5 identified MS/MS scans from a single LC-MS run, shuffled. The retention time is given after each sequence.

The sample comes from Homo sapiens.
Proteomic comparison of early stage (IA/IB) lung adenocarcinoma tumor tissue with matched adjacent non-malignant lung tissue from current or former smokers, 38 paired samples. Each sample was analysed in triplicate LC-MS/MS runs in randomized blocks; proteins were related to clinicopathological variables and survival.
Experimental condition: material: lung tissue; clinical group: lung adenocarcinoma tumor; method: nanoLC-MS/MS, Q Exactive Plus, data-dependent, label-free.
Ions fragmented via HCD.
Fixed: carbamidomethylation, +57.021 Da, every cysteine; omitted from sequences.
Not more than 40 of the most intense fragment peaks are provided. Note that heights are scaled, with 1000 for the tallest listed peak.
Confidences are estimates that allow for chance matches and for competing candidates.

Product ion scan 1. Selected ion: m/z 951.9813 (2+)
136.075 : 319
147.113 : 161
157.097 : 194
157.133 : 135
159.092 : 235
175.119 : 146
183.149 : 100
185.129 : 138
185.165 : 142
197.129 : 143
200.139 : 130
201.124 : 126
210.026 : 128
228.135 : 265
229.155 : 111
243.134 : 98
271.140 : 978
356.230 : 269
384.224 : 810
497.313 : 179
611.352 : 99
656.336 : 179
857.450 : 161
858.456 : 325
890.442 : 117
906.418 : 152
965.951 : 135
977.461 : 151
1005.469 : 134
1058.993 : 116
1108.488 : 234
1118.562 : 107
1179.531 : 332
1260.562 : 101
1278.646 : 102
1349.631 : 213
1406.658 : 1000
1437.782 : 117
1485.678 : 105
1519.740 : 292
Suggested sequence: [Carbamyl]-LNLIGGLAMACHDSFLK - secure
Annotation:
136.075 : 319 [unknown]
147.113 : 161 [y1]
157.097 : 194 [b1]
157.133 : 135 [internal LA-CO]
159.092 : 235 [unknown]
175.119 : 146 [unknown]
183.149 : 100 [unknown]
185.129 : 138 [internal LA]
185.165 : 142 [unknown]
197.129 : 143 [unknown]
200.139 : 130 [internal NL-CO]
201.124 : 126 [unknown]
210.026 : 128 [unknown]
228.135 : 265 [internal NL]
229.155 : 111 [unknown]
243.134 : 98 [unknown]
271.140 : 978 [b2]
356.230 : 269 [a3]
384.224 : 810 [b3]
497.313 : 179 [b4]
611.352 : 99 [b6]
656.336 : 179 [unknown]
857.450 : 161 [unknown]
858.456 : 325 [unknown]
890.442 : 117 [unknown]
906.418 : 152 [y7]
965.951 : 135 [unknown]
977.461 : 151 [y8]
1005.469 : 134 [unknown]
1058.993 : 116 [unknown]
1108.488 : 234 [y9]
1118.562 : 107 [unknown]
1179.531 : 332 [y10]
1260.562 : 101 [unknown]
1278.646 : 102 [unknown]
1349.631 : 213 [y12]
1406.658 : 1000 [y13]
1437.782 : 117 [unknown]
1485.678 : 105 [unknown]
1519.740 : 292 [y14]
Elution time: 99.6 minutes

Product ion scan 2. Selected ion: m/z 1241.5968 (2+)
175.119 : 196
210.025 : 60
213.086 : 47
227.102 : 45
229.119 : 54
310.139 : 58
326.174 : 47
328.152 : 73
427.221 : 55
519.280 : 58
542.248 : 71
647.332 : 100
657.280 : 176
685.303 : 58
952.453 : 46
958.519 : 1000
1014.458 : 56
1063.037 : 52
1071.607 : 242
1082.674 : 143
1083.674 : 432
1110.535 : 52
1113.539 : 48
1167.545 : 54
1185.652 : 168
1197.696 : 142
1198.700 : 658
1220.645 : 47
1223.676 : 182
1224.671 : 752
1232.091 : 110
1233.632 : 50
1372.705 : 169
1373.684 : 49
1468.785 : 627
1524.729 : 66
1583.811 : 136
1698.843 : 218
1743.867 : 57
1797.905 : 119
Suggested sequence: IDEPTEVDDPWNLPTLQDSGIK - secure
Annotation:
175.119 : 196 [unknown]
210.025 : 60 [unknown]
213.086 : 47 [internal DP]
227.102 : 45 [internal EP]
229.119 : 54 [b2]
310.139 : 58 [internal EPT-H2O]
326.174 : 47 [unknown]
328.152 : 73 [internal EPT]
427.221 : 55 [internal PTEV]
519.280 : 58 [y5]
542.248 : 71 [internal PTEVD]
647.332 : 100 [y6]
657.280 : 176 [unknown]
685.303 : 58 [b6]
952.453 : 46 [unknown]
958.519 : 1000 [y9]
1014.458 : 56 [unknown]
1063.037 : 52 [y19 2+]
1071.607 : 242 [y10]
1082.674 : 143 [unknown]
1083.674 : 432 [unknown]
1110.535 : 52 [unknown]
1113.539 : 48 [unknown]
1167.545 : 54 [unknown]
1185.652 : 168 [y11]
1197.696 : 142 [unknown]
1198.700 : 658 [unknown]
1220.645 : 47 [unknown]
1223.676 : 182 [unknown]
1224.671 : 752 [unknown]
1232.091 : 110 [unknown]
1233.632 : 50 [unknown]
1372.705 : 169 [unknown]
1373.684 : 49 [unknown]
1468.785 : 627 [y13]
1524.729 : 66 [unknown]
1583.811 : 136 [y14]
1698.843 : 218 [y15]
1743.867 : 57 [unknown]
1797.905 : 119 [y16]
Elution time: 82.6 minutes

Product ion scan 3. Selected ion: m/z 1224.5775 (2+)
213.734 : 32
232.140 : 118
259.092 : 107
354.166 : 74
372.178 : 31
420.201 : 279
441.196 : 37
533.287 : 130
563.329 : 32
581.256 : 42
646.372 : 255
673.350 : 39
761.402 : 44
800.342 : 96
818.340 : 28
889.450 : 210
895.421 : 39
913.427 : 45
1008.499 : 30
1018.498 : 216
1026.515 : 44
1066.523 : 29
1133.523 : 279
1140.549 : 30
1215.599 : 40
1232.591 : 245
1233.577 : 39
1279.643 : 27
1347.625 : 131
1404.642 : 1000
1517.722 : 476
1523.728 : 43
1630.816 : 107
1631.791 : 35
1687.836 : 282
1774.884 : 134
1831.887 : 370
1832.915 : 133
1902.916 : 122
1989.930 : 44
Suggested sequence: EELSSAGSGLIGDVDEGADLLGMGR - secure
Annotation:
213.734 : 32 [unknown]
232.140 : 118 [y2]
259.092 : 107 [b2]
354.166 : 74 [b3-H2O]
372.178 : 31 [b3]
420.201 : 279 [y4]
441.196 : 37 [b4-H2O]
533.287 : 130 [y5]
563.329 : 32 [unknown]
581.256 : 42 [unknown]
646.372 : 255 [y6]
673.350 : 39 [unknown]
761.402 : 44 [y7]
800.342 : 96 [b9-H2O]
818.340 : 28 [b9]
889.450 : 210 [y9]
895.421 : 39 [unknown]
913.427 : 45 [b10-H2O]
1008.499 : 30 [unknown]
1018.498 : 216 [y10]
1026.515 : 44 [b11-H2O]
1066.523 : 29 [unknown]
1133.523 : 279 [y11]
1140.549 : 30 [unknown]
1215.599 : 40 [unknown]
1232.591 : 245 [y12]
1233.577 : 39 [unknown]
1279.643 : 27 [unknown]
1347.625 : 131 [y13]
1404.642 : 1000 [y14]
1517.722 : 476 [y15]
1523.728 : 43 [unknown]
1630.816 : 107 [y16]
1631.791 : 35 [unknown]
1687.836 : 282 [y17]
1774.884 : 134 [y18]
1831.887 : 370 [y19]
1832.915 : 133 [unknown]
1902.916 : 122 [y20]
1989.930 : 44 [y21]
Elution time: 93.0 minutes

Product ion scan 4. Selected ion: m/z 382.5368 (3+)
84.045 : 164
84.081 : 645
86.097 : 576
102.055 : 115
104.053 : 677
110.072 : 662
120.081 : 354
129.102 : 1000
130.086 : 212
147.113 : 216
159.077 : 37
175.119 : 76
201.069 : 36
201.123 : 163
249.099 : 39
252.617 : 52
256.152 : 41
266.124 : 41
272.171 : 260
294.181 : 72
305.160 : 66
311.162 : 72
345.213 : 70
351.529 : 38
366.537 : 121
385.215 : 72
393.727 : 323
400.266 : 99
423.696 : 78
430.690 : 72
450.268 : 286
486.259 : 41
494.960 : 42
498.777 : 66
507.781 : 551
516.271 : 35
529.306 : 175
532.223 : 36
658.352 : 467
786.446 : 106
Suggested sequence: MDLKEEKPR - secure
Annotation:
84.045 : 164 [imm. E-H2O]
84.081 : 645 [imm. K-NH3]
86.097 : 576 [imm. L/I]
102.055 : 115 [imm. E]
104.053 : 677 [imm. M]
110.072 : 662 [unknown]
120.081 : 354 [unknown]
129.102 : 1000 [unknown]
130.086 : 212 [unknown]
147.113 : 216 [unknown]
159.077 : 37 [unknown]
175.119 : 76 [y1]
201.069 : 36 [unknown]
201.123 : 163 [unknown]
249.099 : 39 [unknown]
252.617 : 52 [unknown]
256.152 : 41 [y4-H2O 2+]
266.124 : 41 [unknown]
272.171 : 260 [y2]
294.181 : 72 [unknown]
305.160 : 66 [unknown]
311.162 : 72 [unknown]
345.213 : 70 [unknown]
351.529 : 38 [unknown]
366.537 : 121 [unknown]
385.215 : 72 [y6-NH3 2+]
393.727 : 323 [y6 2+]
400.266 : 99 [y3]
423.696 : 78 [unknown]
430.690 : 72 [unknown]
450.268 : 286 [y7 2+]
486.259 : 41 [internal DLKE]
494.960 : 42 [unknown]
498.777 : 66 [y8-H2O 2+]
507.781 : 551 [y8 2+]
516.271 : 35 [unknown]
529.306 : 175 [y4]
532.223 : 36 [unknown]
658.352 : 467 [y5]
786.446 : 106 [y6]
Elution time: 25.0 minutes

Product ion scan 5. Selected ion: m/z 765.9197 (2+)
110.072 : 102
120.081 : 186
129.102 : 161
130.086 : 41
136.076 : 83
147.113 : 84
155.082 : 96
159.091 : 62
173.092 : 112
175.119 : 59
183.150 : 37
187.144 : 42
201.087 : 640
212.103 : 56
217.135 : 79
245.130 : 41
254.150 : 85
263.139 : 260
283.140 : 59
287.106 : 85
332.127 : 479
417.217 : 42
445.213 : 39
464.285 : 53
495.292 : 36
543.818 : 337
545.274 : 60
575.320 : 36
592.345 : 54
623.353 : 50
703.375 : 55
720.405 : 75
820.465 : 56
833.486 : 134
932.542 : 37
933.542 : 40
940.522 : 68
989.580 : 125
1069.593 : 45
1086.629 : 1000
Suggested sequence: AEMLPGVLQQFGLK - secure
Annotation:
110.072 : 102 [unknown]
120.081 : 186 [imm. F]
129.102 : 161 [y1-H2O]
130.086 : 41 [y1-NH3]
136.076 : 83 [unknown]
147.113 : 84 [y1]
155.082 : 96 [internal PG]
159.091 : 62 [unknown]
173.092 : 112 [a2]
175.119 : 59 [unknown]
183.150 : 37 [unknown]
187.144 : 42 [unknown]
201.087 : 640 [b2]
212.103 : 56 [unknown]
217.135 : 79 [internal ML-CO]
245.130 : 41 [internal ML]
254.150 : 85 [internal PGV]
263.139 : 260 [unknown]
283.140 : 59 [unknown]
287.106 : 85 [unknown]
332.127 : 479 [b3]
417.217 : 42 [a4]
445.213 : 39 [b4]
464.285 : 53 [y4]
495.292 : 36 [y9 2+]
543.818 : 337 [y10 2+]
545.274 : 60 [unknown]
575.320 : 36 [y5-NH3]
592.345 : 54 [y5]
623.353 : 50 [internal PGVLQQ]
703.375 : 55 [y6-NH3]
720.405 : 75 [y6]
820.465 : 56 [unknown]
833.486 : 134 [y7]
932.542 : 37 [unknown]
933.542 : 40 [unknown]
940.522 : 68 [unknown]
989.580 : 125 [y9]
1069.593 : 45 [y10-NH3]
1086.629 : 1000 [y10]
Elution time: 89.3 minutes